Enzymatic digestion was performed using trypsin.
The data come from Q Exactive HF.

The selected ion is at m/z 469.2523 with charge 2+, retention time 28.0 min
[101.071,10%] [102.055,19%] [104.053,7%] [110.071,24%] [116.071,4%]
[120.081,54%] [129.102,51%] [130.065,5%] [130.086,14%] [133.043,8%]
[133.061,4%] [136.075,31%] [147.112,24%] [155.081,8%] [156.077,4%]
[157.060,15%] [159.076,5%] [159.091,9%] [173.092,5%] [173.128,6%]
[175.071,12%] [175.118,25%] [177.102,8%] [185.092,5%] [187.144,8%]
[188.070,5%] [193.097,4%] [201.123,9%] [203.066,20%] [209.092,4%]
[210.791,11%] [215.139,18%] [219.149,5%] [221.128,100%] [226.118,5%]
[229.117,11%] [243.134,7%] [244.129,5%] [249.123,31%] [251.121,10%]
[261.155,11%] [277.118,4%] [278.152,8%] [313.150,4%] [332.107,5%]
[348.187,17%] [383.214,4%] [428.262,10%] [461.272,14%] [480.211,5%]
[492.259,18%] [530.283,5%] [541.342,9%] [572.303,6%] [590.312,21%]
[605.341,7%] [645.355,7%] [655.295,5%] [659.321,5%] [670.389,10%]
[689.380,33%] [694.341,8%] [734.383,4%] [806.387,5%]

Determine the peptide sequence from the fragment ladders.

The uncharged mass of the precursor at m/z 469.2523 (2+) is 936.490 Da.

Reading the y ions from the C-terminus, with water plus a proton (19.018) as the start:
y1 147.112: +128.094 = K
y2 261.155: +114.043 = N
y4 461.272: +200.117 = possibly L/I + S, or T + V
y6 689.380: +228.108 = possibly D + L/I, or E + V, or M + P
Between the last y ion and the whole peptide (MH+): 248.12 = possibly F + T

b series from the N-terminal end, starting value H+ (1.007):
b2 249.123: +248.116 = possibly F + T
b3 348.187: +99.064 = V
b5 590.312: +242.125 = possibly E + L/I, or K + N
Step from the last b ion to MH+ less water: 329.17 = a stretch that the mass alone does not identify

b 348.187 plus y 461.272 differs from the neutral mass plus two protons by 129.05 = E
b 590.312 plus y 461.272 differs from the neutral mass plus two protons by 113.08 = L/I
b 590.312 plus y 261.155 differs from the neutral mass plus two protons by 87.04 = S

What the steps support is [248.116 Da]VELSNK; they leave the rest open. L stands for leucine or isoleucine, which have the same mass.

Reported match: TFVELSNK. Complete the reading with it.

248.116 Da is TF, whose residues add up to 248.116.
The whole peptide comes to 936.492 Da, against 936.490 measured.

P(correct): 0.99
Interpreted peaks: 102.055 immonium E, 120.081 immonium F, 129.102 y1-H2O, 130.086 y1-NH3, 147.112 y1, 221.128 a2, 244.129 y2-NH3, 249.123 b2, 261.155 y2, 348.187 b3, 461.272 y4, 572.303 b5-H2O, 590.312 b5, 689.380 y6